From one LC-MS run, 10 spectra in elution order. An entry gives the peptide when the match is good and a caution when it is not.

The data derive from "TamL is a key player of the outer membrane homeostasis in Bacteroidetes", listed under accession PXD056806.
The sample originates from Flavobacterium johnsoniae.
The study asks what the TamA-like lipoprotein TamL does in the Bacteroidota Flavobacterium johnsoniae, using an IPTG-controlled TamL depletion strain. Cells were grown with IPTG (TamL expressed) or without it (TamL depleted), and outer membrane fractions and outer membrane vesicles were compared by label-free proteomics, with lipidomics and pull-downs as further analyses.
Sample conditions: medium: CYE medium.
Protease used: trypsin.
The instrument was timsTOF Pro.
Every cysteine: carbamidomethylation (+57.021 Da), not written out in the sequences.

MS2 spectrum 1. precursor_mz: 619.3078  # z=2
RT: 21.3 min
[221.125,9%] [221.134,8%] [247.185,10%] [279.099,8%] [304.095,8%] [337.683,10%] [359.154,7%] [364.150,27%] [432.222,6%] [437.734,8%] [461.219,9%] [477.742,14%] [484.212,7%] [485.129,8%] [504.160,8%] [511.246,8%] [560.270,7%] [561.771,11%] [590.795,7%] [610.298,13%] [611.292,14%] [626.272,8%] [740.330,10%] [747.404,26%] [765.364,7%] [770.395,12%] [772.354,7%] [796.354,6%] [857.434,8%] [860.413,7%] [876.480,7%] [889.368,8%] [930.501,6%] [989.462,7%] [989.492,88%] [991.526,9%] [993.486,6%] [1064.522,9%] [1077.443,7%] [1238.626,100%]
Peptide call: TFDQETQAAVK, 50% or something unlisted, 50%
Annotated peaks: 989.492 (y(9)), 364.150 (b(3)), 610.298 (p-H2O++), 221.125 (a(2)), 437.734 (y(8)++), 857.434 (y(8)-NH3), 560.270 (y(10)-NH3++), 359.154 (internal-QET)

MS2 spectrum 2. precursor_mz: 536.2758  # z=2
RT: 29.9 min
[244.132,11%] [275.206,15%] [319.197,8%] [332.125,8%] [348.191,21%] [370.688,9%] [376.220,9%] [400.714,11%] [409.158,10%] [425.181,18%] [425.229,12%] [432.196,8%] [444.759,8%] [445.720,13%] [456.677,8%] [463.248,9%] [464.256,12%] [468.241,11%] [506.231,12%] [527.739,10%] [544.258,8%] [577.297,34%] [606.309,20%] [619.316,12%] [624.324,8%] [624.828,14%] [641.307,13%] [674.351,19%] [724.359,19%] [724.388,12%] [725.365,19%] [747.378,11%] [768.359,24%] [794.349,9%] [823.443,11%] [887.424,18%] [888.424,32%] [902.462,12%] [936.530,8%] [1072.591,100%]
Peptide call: AIYFNSGKAT, 99%
Precursor error: -2.4 ppm
Share of listed intensity explained: 24%
Annotated peaks: 577.297 (y(6)), 348.191 (b(3)), 724.359 (y(7)), 887.424 (y(8)), 425.181 (internal-YFN), 468.241 (b(9)-NH3++), 463.248 (y(5)), 376.220 (y(4)), 319.197 (y(3))

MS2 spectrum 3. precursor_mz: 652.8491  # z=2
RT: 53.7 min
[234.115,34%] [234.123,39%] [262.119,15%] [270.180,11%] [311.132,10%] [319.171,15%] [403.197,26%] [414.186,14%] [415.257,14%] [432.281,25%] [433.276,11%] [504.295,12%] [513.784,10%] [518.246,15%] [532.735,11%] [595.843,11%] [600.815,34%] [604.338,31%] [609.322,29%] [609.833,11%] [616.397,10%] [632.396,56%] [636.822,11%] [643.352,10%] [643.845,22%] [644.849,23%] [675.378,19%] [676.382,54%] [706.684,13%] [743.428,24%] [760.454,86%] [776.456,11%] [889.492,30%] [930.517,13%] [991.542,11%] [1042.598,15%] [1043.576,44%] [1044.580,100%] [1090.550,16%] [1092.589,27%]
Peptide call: NFN(-17.03)SVQSITLAK, 35% or something unlisted, 65%
Annotated peaks: 760.454 (y(7)), 632.396 (y(6)), 1043.576 (y(10)), 234.123 (a(2)), 432.281 (y(4)), 743.428 (y(7)-NH3), 643.845 (p-H2O++), 262.119 (b(2)), 415.257 (y(4)-NH3), 513.784 (y(10)-NH3++)

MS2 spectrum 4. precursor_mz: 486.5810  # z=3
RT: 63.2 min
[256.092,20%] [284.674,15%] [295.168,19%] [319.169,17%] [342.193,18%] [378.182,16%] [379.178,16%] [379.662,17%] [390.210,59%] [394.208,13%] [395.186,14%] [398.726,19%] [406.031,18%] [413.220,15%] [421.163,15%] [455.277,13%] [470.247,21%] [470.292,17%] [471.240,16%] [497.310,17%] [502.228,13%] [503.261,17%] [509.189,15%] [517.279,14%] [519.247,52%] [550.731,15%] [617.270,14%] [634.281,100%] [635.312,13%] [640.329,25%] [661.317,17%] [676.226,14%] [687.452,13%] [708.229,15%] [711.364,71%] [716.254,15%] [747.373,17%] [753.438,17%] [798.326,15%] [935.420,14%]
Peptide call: PDKAIDALDEAGSR, 90%
Precursor error: +3.7 ppm
Share of listed intensity explained: 47%
Source protein: ATP-dependent Clp protease ATP-binding subunit ClpC (SAMN05444388_105331, A0A1M5PDC3)
Species: Flavobacterium johnsoniae
Annotated peaks: 634.281 (y(6)), 711.364 (b(7)), 390.210 (y(4)), 519.247 (y(5)), 640.329 (b(6)), 470.247 (b(9)++), 319.169 (y(3)), 747.373 (y(7)), 395.186 (b(4)-NH3), 394.208 (b(4)-H2O), 502.228 (y(5)-NH3)

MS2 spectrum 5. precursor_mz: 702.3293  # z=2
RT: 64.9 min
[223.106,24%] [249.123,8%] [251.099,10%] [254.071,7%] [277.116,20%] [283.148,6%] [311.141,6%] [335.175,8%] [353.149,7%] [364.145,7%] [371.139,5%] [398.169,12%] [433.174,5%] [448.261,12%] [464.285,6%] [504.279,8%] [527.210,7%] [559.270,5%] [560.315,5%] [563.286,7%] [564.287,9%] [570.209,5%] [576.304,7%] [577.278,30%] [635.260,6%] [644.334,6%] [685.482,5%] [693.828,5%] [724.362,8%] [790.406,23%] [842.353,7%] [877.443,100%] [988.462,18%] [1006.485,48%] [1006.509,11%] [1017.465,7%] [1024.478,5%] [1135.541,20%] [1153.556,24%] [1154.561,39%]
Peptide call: SYFESNLDLGMK, 99%
Precursor error: +0.1 ppm
Share of listed intensity explained: 68%
Source protein: Outer membrane receptor for ferrienterochelin and colicins (SAMN05444388_108106, A0A1M5RDD6)
Species: Flavobacterium johnsoniae
Annotated peaks: 877.443 (y(8)), 1006.485 (y(9)), 577.278 (y(10)++), 223.106 (a(2)), 1153.556 (y(10)), 790.406 (y(7)), 1135.541 (y(10)-H2O), 277.116 (internal-FE), 988.462 (y(9)-H2O), 398.169 (b(3)), 448.261 (y(4)), 251.099 (b(2)), 249.123 (internal-FE-CO), 335.175 (y(3)), 563.286 (y(5)), 527.210 (b(4)), 311.141 (internal-YF), 693.828 (p-NH3++)

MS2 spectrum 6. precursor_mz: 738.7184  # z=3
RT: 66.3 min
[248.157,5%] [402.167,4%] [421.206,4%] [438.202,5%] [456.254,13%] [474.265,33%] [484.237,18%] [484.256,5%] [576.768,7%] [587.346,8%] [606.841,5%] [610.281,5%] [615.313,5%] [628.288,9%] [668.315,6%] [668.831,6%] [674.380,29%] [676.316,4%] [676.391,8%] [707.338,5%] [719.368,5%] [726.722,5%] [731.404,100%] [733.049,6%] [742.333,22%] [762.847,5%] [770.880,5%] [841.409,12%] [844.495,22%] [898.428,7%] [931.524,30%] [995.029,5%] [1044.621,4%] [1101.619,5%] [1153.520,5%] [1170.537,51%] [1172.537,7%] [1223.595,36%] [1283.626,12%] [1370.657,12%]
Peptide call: PESGLGSNVGSQGLSIGSLPTTR, 99%
Precursor error: +2.1 ppm
Share of listed intensity explained: 76%
Source protein: SusC-like TonB-dependent receptor (Fjoh_0403, A5FMY7)
Species: Flavobacterium johnsoniae
Annotated peaks: 731.404 (y(7)), 1170.537 (b(13)), 474.265 (y(4)), 931.524 (y(9)), 674.380 (y(6)), 742.333 (b(8)), 844.495 (y(8)), 484.237 (b(5)), 456.254 (y(4)-H2O), 841.409 (b(9)), 1283.626 (b(14)), 1370.657 (b(15)), 628.288 (b(7)), 587.346 (y(5)), 898.428 (b(10)), 733.049 (p-NH3+++), 606.841 (y(12)-NH3++), 610.281 (b(7)-H2O), 1101.619 (y(11)), 1153.520 (b(13)-NH3), 1044.621 (y(10))

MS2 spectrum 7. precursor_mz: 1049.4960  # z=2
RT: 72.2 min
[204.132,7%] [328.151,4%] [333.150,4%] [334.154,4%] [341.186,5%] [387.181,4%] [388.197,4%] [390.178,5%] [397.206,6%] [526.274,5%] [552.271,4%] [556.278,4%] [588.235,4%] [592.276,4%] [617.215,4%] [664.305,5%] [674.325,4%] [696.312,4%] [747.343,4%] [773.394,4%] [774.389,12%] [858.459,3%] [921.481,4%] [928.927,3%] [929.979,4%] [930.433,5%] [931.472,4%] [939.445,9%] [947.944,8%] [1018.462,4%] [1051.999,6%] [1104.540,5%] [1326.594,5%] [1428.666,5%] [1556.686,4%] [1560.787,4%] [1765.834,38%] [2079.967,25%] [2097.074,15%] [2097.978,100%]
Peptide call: unknown

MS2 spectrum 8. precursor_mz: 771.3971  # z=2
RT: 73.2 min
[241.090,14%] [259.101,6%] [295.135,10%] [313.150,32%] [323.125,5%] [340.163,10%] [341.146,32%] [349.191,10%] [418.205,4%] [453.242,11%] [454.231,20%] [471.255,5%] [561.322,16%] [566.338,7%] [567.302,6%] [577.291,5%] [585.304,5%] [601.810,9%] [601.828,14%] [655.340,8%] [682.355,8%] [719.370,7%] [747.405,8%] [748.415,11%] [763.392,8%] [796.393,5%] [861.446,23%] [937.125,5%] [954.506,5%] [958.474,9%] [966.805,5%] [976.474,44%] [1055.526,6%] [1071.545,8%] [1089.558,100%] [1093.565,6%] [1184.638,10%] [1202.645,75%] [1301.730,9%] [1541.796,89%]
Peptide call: S(-18.01)NGVILDNWDLSVK, 85% or something unlisted, 15%
Precursor error: -5.8 ppm
Share of listed intensity explained: 67%
Source protein: Chemotaxis protein MotB (SAMN05444388_11065, A0A1M5SNU0)
Species: Flavobacterium johnsoniae
Annotated peaks: 1089.558 (y(9)), 1541.796 (p), 1202.645 (y(10)), 976.474 (y(8)), 861.446 (y(7)), 561.322 (y(5)), 241.090 (b(3)), 601.828 (y(10)++), 453.242 (b(5)), 340.163 (b(4)), 1184.638 (y(10)-H2O), 958.474 (y(8)-H2O), 1301.730 (y(11)), 747.405 (y(6)), 1071.545 (y(9)-H2O), 566.338 (b(6))

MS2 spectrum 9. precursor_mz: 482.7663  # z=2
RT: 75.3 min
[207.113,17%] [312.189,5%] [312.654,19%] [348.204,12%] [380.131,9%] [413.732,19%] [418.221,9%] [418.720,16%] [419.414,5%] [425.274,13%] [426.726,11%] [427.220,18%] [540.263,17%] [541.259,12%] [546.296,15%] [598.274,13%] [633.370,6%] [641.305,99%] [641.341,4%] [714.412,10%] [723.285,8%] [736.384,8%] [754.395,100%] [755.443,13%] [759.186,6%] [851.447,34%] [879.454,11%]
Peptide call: LPLTAYMR, 99%
Precursor error: -3.2 ppm
Share of listed intensity explained: 56%
Annotated peaks: 754.395 (y(6)), 641.305 (y(5)), 851.447 (y(7)), 540.263 (y(4)), 546.296 (internal-PLTAY), 425.274 (b(4)), 736.384 (y(6)-H2O)

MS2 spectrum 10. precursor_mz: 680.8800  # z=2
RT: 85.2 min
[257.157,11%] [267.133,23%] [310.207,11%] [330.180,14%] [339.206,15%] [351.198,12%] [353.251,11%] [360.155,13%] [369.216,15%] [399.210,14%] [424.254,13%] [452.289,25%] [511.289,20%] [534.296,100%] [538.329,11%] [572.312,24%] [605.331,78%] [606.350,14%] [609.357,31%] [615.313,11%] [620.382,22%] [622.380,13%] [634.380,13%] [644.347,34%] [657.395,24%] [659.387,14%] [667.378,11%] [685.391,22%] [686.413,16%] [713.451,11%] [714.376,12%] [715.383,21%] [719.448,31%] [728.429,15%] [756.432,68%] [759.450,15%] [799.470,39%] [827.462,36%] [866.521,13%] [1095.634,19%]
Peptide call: LDFPVLAAPAVTF, 90%
Precursor error: +1.2 ppm
Share of listed intensity explained: 54%
Source protein: RagB/SusD domain protein (Fjoh_0404, A5FMX2)
Species: Flavobacterium johnsoniae
Annotated peaks: 534.296 (y(5)), 605.331 (y(6)), 756.432 (b(7)), 799.470 (a(8)), 827.462 (b(8)), 452.289 (internal-PVLAA), 572.312 (b(5)), 657.395 (a(6)), 267.133 (y(2)), 685.391 (b(6)), 339.206 (internal-APAV), 369.216 (internal-PAVT), 360.155 (internal-DFP), 667.378 (b(6)-H2O)